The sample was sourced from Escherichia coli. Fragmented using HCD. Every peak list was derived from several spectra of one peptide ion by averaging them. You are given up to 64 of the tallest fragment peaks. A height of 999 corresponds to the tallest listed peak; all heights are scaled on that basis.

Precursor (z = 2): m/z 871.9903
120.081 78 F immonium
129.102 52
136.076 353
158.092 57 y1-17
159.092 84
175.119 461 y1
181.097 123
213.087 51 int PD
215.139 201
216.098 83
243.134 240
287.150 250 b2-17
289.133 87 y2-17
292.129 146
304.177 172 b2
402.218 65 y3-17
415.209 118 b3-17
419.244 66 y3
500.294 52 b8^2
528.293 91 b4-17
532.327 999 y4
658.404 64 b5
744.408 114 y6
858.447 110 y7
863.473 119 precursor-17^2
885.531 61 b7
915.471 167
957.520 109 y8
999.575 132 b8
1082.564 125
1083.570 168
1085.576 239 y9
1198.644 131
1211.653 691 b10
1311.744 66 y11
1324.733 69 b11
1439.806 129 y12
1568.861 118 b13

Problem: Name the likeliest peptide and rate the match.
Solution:
1. FRQLIQVNPDILMR	firm

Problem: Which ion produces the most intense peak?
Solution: For m/z 532.327, the assignment is y4: the last 4 residues (ILMR), charge 1+.

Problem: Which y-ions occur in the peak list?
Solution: y1, y3, y4, y6, y7, y8, y9, y11 and y12.

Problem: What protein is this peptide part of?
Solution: DNA-binding transcriptional dual regulator CRP (crp, P0ACJ8), residues 103 to 116.

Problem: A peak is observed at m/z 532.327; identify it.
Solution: m/z 532.327 corresponds to y4, i.e. the last 4 residues (ILMR), charge 1+.